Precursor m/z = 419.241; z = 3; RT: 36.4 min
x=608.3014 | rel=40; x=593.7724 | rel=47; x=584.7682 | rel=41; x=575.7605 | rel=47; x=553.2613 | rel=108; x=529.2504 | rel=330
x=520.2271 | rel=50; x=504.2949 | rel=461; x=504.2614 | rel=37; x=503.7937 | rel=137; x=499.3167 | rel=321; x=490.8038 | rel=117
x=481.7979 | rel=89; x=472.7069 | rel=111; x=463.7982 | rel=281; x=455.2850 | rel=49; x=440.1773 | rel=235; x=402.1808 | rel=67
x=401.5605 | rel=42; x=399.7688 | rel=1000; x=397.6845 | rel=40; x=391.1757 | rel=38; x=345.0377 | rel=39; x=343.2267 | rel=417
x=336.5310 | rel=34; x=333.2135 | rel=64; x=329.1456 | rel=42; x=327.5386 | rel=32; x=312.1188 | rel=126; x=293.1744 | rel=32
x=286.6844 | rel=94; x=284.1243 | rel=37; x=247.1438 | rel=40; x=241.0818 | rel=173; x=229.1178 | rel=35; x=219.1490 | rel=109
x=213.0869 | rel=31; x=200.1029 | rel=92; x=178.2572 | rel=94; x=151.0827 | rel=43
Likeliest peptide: EEAQIIQRRL, 0.99
Molecular formula: C53H94N18O17
Calculated mass: 1254.7044 Da
Matched intensity: 60%
From protein: Something about silencing protein 10 (UTP3, Q9NQZ2)
Fragment assignments: 286.68 = y4^2+ | 343.23 = y5^2+ | 399.77 = y6^2+ | 463.80 = y7^2+ | 499.32 = y8^2+ | 333.21 = y8^3+ | 455.29 = y7-NH3^2+ | 490.80 = y8-NH3^2+ | 241.08 = b2-H2O | 312.12 = b3-H2O | 440.18 = b4-H2O | 553.26 = b5-H2O | 200.10 = int. AQ | 329.15 = int. EAQ

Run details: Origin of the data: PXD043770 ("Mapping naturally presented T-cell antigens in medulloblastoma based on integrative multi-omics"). Material from Homo sapiens was analysed. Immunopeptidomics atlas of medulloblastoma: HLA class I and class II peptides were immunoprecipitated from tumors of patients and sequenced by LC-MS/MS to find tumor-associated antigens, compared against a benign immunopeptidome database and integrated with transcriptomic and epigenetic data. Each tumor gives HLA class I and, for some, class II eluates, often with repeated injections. Recorded for this sample: material: brain tumor tissue; clinical group: medulloblastoma; extract: HLA class I immunoprecipitation (W6/32). The peptides went into the measurement without being digested by a protease. For these measurements the instrument was Orbitrap Fusion Lumos and fragmentation was done by CID.